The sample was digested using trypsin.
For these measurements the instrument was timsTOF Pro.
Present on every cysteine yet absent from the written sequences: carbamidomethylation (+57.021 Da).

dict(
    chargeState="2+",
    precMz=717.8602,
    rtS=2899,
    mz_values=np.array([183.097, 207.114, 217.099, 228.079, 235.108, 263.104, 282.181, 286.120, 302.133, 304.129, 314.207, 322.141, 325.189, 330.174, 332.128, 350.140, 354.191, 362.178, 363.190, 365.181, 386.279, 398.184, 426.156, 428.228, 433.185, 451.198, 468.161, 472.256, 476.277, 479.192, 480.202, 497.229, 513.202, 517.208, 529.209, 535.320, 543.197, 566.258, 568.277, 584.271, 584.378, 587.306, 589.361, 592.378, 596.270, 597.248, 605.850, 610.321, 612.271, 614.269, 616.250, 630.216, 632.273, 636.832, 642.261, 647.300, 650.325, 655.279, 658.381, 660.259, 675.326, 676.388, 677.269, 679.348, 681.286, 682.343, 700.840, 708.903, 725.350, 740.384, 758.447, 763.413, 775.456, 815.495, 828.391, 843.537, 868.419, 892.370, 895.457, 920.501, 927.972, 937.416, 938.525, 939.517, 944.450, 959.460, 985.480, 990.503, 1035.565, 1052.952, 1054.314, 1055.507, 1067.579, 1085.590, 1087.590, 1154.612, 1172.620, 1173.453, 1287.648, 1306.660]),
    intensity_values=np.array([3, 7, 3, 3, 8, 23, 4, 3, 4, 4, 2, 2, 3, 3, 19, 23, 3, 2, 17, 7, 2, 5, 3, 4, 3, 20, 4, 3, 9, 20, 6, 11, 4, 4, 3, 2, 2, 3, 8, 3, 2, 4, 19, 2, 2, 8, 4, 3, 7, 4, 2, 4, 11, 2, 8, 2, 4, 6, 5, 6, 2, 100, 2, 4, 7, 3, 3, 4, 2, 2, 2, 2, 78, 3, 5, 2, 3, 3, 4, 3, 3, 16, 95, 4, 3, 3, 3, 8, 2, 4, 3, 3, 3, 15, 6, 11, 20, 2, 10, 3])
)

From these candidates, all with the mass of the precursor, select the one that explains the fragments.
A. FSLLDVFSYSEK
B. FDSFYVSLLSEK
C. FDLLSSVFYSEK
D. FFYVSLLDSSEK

FDSFYVSLLSEK (B). Matches (b and y ions) = 3 for A, 13 for B, 4 for C and 2 for D.

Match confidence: 99%
Assignments:
y6	676.388
y8	938.525
y7	775.456
b2	263.104
b3	350.140
b4-H2O	479.192
y10	1172.620
b3-H2O	332.128
y5	589.361
y3	363.190
y9	1085.590
a5	632.273
y10-H2O	1154.612
y11	1287.648
y4	476.277
a2	235.108
b5-H2O	642.261
b5	660.259
y6-H2O	658.381
int. DSFY	513.202
b8	959.460
y9-H2O	1067.579
y8-H2O	920.501
int. SLL	314.207
y7-NH3	758.447
a3	322.141